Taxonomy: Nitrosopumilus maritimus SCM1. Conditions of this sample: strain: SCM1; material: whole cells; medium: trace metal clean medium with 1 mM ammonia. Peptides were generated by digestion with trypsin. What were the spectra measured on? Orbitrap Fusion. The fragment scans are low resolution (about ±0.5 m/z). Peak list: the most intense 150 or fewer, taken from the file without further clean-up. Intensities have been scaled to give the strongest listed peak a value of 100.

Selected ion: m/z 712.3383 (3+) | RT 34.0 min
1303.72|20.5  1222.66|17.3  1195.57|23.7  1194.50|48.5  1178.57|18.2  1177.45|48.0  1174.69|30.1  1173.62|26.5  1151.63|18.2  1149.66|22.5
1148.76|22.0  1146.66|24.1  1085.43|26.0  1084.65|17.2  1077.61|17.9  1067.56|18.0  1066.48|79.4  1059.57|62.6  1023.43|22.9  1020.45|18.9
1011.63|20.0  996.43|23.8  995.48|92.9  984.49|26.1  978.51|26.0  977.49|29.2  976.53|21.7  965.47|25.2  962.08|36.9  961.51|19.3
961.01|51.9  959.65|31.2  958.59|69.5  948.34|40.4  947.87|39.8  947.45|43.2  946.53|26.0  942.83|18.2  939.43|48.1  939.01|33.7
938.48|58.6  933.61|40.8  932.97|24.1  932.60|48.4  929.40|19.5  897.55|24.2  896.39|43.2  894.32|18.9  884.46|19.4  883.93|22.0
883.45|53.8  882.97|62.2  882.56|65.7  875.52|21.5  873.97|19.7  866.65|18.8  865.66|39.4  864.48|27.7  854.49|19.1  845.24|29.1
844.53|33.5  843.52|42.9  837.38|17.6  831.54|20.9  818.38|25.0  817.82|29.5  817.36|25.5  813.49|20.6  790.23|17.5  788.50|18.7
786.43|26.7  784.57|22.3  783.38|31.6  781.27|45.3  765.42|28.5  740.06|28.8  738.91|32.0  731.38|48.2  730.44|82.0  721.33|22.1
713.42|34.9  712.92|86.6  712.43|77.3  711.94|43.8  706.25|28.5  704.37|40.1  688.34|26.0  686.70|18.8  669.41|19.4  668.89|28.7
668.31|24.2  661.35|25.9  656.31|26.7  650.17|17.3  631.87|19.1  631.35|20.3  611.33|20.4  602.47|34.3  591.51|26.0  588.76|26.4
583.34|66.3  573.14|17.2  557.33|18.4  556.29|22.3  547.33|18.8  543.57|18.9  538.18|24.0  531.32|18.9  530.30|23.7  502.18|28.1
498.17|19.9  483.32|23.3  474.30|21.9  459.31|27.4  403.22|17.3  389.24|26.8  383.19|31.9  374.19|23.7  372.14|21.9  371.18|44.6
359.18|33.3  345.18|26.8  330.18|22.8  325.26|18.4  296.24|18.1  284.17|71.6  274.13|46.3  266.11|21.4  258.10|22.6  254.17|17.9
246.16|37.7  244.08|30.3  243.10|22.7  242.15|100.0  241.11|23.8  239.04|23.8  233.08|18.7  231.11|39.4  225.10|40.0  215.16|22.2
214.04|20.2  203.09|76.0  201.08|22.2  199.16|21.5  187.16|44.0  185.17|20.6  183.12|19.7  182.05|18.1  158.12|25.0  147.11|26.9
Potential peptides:
1) IQEMSDEENTDLFSLVHK (99%)
Elemental formula: C91H143N23O34S
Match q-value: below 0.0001
Residues whose order the peaks leave open: S5-D6, S14-L15
Ions assigned: 242.15 b2+, 730.44 y6+, 284.17 y2+, 958.59 y8+, 583.34 y5+, 1059.57 y9+, 882.97 y15++, 731.38 y6+ isotope, 1177.45 b10+, 371.18 b3+, 947.45 y16++, 843.52 y7+, 704.37 b6+, 383.19 y3+, 959.65 y8+ isotope, 502.18 b4+, 147.11 y1+, 1173.62 y10+, 817.36 y14++, 266.11 y2-H2O+, 1011.63 y17++, 1178.57 b10+ isotope